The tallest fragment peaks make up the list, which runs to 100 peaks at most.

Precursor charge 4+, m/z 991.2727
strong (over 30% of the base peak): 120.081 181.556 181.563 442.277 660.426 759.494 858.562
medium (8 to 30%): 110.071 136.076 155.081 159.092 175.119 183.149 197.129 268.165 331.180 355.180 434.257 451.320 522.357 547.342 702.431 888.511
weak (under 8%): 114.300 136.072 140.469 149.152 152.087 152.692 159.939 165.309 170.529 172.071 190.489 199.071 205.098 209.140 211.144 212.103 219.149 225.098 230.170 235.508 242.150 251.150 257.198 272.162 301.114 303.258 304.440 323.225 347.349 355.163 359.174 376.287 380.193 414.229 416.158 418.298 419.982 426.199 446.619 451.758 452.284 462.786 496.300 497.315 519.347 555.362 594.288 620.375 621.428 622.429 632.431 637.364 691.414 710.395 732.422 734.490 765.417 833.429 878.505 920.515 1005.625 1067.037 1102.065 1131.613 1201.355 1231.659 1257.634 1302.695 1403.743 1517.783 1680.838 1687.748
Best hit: [TMTpro]-ELIVVFGGGNEGIVDELHVYNTATNQWFIPAVR
Conf.: 99%
Elemental formula: C176[13C]7H278N44[15N]2O52
Monoisotopic mass: 3961.0699 Da
Matched intensity: 49%
Cleavages seen: 16 of 32
Protein: Host cell factor 1 (HCFC1, P51610)
Residues: 43-75
Fragment matches: 759.49 b4+; 660.43 b3+; 858.56 b5+; 442.28 y4+; 120.08 Imm-F; 547.34 b2+; 110.07 Imm-H; 434.26 b1+; 888.51 y7+; 702.43 y6+; 175.12 y1+; 183.15 int IP-CO; 136.08 Imm-Y; 268.17 int PAV; 159.09 Imm-W; 1680.84 y14+; 1231.66 y10+; 632.43 a3+; 1302.70 y11+; 211.14 int IP; 1005.63 b6+; 555.36 y5+; 519.35 a2+; 1517.78 y13+; 172.07 int GN; 1403.74 y12+; 251.15 int LH; 380.19 int ELH; 205.10 int FG; 301.11 int GNE

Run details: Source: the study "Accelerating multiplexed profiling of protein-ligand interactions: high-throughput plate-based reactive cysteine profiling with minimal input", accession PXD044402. The biological source of the sample is Homo sapiens. The study develops a plate-based, low-input, 18-plex TMT reactive cysteine profiling platform and uses it to screen electrophile libraries and covalent drugs for cysteine engagement in native human cell proteomes. Compound-treated lysates are labelled with a desthiobiotin iodoacetamide probe, multiplexed with TMT, enriched on streptavidin and analysed by LC-MS/MS. Experimental condition: strain: HEK293T; material: cell lysate; extract: DBIA-labelled cysteine peptides, streptavidin enrichment. Proteins were digested with trypsin. Fragmentation: HCD; instrument: Orbitrap Eclipse.